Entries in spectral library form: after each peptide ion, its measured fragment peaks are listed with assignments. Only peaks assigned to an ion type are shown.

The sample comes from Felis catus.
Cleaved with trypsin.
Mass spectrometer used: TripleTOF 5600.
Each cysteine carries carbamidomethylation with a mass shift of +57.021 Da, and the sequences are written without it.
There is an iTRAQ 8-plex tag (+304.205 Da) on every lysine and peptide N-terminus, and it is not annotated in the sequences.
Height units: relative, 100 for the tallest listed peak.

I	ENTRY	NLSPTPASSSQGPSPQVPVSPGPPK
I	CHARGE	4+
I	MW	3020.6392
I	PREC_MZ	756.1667
252.138, 16.5 internal-PGP
256.129, 15.5 internal-PAS
266.149, 16.6 internal-PVS-H2O
284.161, 41.6 internal-PVS
305.213, 25.9 cleaved tag
323.218, 70.3 y3++
325.189, 56.2 internal-PQV
339.168, 17.8 internal-GPSP
349.186, 21.3 internal-PGPP
419.260, 73.5 b1+
451.319, 73.0 y1+
504.343, 21.3 a2+
532.341, 59.7 b2+
548.373, 100.0 y2+
591.362, 25.9 y9++
591.379, 22.7 a3+
601.350, 55.1 b3-H2O+
619.362, 86.2 b3+
645.428, 75.1 y3+
698.424, 12.4 b4-H2O+
702.448, 44.9 y4+
799.474, 83.4 b5-H2O+
799.506, 84.4 y5+
817.461, 73.9 b5+
886.533, 17.6 y6+
985.567, 46.1 b7+
1082.638, 23.7 y8+
1141.627, 13.7 b9-H2O+
1228.639, 17.8 b10-H2O+
1356.691, 15.3 b11-H2O+
1374.710, 13.4 b11+
Conf.: 99%

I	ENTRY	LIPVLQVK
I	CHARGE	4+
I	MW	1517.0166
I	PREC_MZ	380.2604
305.210, 21.2 cleaved tag
310.212, 13.7 internal-IPV
390.299, 17.5 a1+
418.294, 100.0 b1+
451.314, 33.7 y1+
503.385, 3.2 a2+
531.375, 19.8 b2+
550.383, 10.6 y2+
628.437, 1.7 b3+
661.408, 2.7 y3-NH3+
727.502, 5.2 b4+
791.511, 2.0 y4+
Conf.: 99%

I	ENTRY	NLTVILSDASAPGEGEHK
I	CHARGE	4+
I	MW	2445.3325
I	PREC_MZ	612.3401
110.070, 28.7 immonium H
284.123, 11.8 internal-PGE
305.214, 9.1 cleaved tag
361.134, 6.0 internal-SDAS
419.251, 98.3 b1+
451.323, 29.4 y1+
480.753, 7.4 y6++
504.351, 13.0 a2+
532.344, 34.3 b2+
588.387, 14.2 y2+
615.373, 20.8 b3-H2O+
633.397, 34.3 b3+
714.450, 12.6 b4-H2O+
717.430, 6.9 y3+
732.453, 100.0 b4+
774.440, 19.8 y4+
845.527, 31.2 b5+
960.524, 11.5 y6+
1039.565, 6.2 y7-H2O+
1057.560, 51.2 y7+
1128.591, 7.4 y8+
Conf.: 99%